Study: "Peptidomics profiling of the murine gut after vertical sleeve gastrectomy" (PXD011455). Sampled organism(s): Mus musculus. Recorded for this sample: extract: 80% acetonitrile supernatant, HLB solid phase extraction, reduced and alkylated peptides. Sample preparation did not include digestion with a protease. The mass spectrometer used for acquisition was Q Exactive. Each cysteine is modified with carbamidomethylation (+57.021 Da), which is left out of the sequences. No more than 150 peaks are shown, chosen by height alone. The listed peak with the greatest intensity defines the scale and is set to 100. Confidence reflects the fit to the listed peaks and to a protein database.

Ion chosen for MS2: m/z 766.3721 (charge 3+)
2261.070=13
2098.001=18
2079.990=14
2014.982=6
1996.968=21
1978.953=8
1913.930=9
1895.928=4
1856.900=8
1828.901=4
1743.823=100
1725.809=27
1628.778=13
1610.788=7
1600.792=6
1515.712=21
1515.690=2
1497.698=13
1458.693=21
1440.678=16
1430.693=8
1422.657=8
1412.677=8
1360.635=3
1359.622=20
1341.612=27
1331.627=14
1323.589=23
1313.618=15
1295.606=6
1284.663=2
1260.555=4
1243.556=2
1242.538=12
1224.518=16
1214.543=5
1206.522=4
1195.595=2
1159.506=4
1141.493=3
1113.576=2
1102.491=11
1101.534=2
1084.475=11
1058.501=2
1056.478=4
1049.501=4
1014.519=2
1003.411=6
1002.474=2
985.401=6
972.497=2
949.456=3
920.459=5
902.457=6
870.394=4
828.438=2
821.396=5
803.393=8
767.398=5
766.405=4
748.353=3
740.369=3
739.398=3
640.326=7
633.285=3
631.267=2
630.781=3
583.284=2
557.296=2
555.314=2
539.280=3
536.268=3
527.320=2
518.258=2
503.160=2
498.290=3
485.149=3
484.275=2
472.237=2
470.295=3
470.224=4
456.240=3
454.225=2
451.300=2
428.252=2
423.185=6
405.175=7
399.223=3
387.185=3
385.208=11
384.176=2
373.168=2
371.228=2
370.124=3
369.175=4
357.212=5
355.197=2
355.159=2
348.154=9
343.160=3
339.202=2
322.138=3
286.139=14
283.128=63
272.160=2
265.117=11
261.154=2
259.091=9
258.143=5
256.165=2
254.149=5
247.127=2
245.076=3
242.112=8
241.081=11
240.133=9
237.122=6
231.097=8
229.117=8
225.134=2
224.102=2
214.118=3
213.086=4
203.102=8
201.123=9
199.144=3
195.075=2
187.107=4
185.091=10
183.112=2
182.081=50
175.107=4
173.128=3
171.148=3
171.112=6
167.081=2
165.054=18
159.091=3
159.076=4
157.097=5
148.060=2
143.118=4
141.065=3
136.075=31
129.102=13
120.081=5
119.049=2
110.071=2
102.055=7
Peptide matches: {"EEEDKKEDVGTVVGIDLGTTY": 0.99}
Chemical formula: C98H157N23O40
Precursor mass error: -0.6 ppm
Share of listed intensity explained: 69%
Cleavages seen: 14 of 20
Protein's organism: Mus musculus
Observed mass: 2296.094 Da
Order not fixed by the main ion series: E3-D4, K5-D8, I15-D16
Labelled peaks:
* 1743.823 = b16+
* 283.128 = y2+
* 182.081 = y1+
* 136.075 = Y immonium
* 1725.809 = b16-H2O+
* 1341.612 = b12-H2O+
* 1458.693 = b13+
* 1515.712 = b14+
* 1996.968 = b19-H2O+
* 1359.622 = b12+
* 2098.001 = b20-H2O+
* 1440.678 = b13-H2O+
* 286.139 = internal-GID
* 1331.627 = a12+
* 129.102 = internal-VG-CO
* 1497.698 = b14-H2O+
* 1242.538 = b11-H2O+
* 241.081 = b2-H2O+
* 385.208 = internal-VGID
* 1102.491 = b9+
* 265.117 = y2-H2O+
* 1084.475 = b9-H2O+
* 185.091 = internal-TT-H2O
* 201.123 = internal-TV
* 259.091 = b2+
* 240.133 = internal-KE-H2O
* 1913.930 = b18+
* 231.097 = a2+
* 1430.693 = a13+
* 229.117 = internal-ID
* 203.102 = internal-TT
* 1856.900 = b17+
* 102.055 = a1+
* 1610.788 = b15-H2O+
* 2014.982 = b19+
* 423.185 = y4-H2O+
* 985.401 = b8-H2O+
* 1003.411 = b8+
* 171.112 = internal-GI
* 254.149 = internal-LGT-H2O
* 258.143 = internal-KE
* 357.212 = internal-VGTV
* 821.396 = y8-H2O+
* 157.097 = internal-VG
* 1049.501 = b20-H2O++
* 159.076 = internal-GT
* 1828.901 = a17+
* 143.118 = internal-GI-CO
* 1260.555 = b11+
* 175.107 = internal-TT-CO
* 1895.928 = b18-H2O+
* 1159.506 = b10+
* 171.148 = internal-VV-CO
* 387.185 = internal-DLGT
* 141.065 = internal-GT-H2O
* 1141.493 = b10-H2O+
* 536.268 = y5-H2O+
* 399.223 = internal-GIDL
* 173.128 = internal-TV-CO
* 370.124 = b3-H2O+
* 245.076 = internal-ED
* 199.144 = internal-VV
* 485.149 = b4-H2O+
* 1360.635 = b12+ iso1
* 630.781 = b11++
* 503.160 = b4+
* 384.176 = y3+
* 373.168 = internal-EDK
* 472.237 = internal-KEDV
* 355.159 = internal-EDK-H2O
* 272.160 = internal-LGT
* 256.165 = internal-VVG
* 183.112 = internal-TV-H2O